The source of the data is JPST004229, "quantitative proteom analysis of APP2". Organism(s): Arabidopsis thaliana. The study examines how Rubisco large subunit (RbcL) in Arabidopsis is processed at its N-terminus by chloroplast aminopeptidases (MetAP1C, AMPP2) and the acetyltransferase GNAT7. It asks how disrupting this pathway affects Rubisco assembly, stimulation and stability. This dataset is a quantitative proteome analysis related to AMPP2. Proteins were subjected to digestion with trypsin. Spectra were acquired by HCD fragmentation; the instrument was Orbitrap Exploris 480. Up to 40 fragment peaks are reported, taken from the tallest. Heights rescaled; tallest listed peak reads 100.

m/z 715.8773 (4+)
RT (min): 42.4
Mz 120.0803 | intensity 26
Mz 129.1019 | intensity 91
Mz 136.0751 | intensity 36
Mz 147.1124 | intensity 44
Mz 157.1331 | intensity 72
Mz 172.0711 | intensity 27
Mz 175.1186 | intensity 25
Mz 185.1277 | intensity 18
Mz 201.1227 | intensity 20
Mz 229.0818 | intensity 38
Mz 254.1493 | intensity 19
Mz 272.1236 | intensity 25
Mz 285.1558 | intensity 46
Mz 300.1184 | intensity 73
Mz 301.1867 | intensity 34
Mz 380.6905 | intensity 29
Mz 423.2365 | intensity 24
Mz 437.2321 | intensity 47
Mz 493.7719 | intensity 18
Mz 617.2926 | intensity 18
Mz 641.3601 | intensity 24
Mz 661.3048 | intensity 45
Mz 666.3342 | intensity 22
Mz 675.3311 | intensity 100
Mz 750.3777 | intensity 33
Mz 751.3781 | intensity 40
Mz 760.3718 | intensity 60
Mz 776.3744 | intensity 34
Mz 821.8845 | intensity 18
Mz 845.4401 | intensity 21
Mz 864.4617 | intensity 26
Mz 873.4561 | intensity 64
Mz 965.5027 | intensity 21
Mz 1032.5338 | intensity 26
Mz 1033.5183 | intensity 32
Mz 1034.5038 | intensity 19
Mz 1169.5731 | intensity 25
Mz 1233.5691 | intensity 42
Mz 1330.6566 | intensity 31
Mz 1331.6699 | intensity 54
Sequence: ALSDHHVLLEGTLLKPNM[+15.9949]VTPGSESAK
Match confidence: 0.90
Mods: oxidation on M18 | Monoisotopic mass: 2859.4800 Da | Error: +0.0 ppm | Intensity explained: 53% | Cleavages seen: 9 of 26 | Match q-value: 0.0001 | Source protein: Fructose-bisphosphate aldolase 6, cytosolic (FBA6, Q9SJQ9) | Protein positions: 211-237 | Neutral mass: 2859.480 Da | Stretches of unproven order: A1-L2, S3-H6, E10-K15, P16-V19, P21-A26
Explained peaks:
Mz 120.0803 | intensity 26 | assignment ?
Mz 129.1019 | intensity 91 | assignment y(1)-H2O
Mz 136.0751 | intensity 36 | assignment ?
Mz 147.1124 | intensity 44 | assignment y(1)
Mz 157.1331 | intensity 72 | assignment a(2)
Mz 172.0711 | intensity 27 | assignment ?
Mz 175.1186 | intensity 25 | assignment ?
Mz 185.1277 | intensity 18 | assignment b(2)
Mz 201.1227 | intensity 20 | assignment y(2)-NH3
Mz 229.0818 | intensity 38 | assignment ?
Mz 254.1493 | intensity 19 | assignment b(3)-H2O
Mz 272.1236 | intensity 25 | assignment ?
Mz 285.1558 | intensity 46 | assignment ?
Mz 300.1184 | intensity 73 | assignment ?
Mz 301.1867 | intensity 34 | assignment ?
Mz 380.6905 | intensity 29 | assignment b(7)(2+)
Mz 423.2365 | intensity 24 | assignment ?
Mz 437.2321 | intensity 47 | assignment b(8)(2+)
Mz 493.7719 | intensity 18 | assignment b(9)(2+)
Mz 617.2926 | intensity 18 | assignment y(12)(2+)
Mz 641.3601 | intensity 24 | assignment ?
Mz 661.3048 | intensity 45 | assignment b(6)
Mz 666.3342 | intensity 22 | assignment ?
Mz 675.3311 | intensity 100 | assignment y(7)
Mz 750.3777 | intensity 33 | assignment ?
Mz 751.3781 | intensity 40 | assignment ?
Mz 760.3718 | intensity 60 | assignment b(7)
Mz 776.3744 | intensity 34 | assignment y(8)
Mz 821.8845 | intensity 18 | assignment ?
Mz 845.4401 | intensity 21 | assignment ?
Mz 864.4617 | intensity 26 | assignment y(17)-H2O(2+)
Mz 873.4561 | intensity 64 | assignment b(8)
Mz 965.5027 | intensity 21 | assignment ?
Mz 1032.5338 | intensity 26 | assignment ?
Mz 1033.5183 | intensity 32 | assignment ?
Mz 1034.5038 | intensity 19 | assignment ?
Mz 1169.5731 | intensity 25 | assignment y(12)-CH4SO
Mz 1233.5691 | intensity 42 | assignment y(12)
Mz 1330.6566 | intensity 31 | assignment ?
Mz 1331.6699 | intensity 54 | assignment ?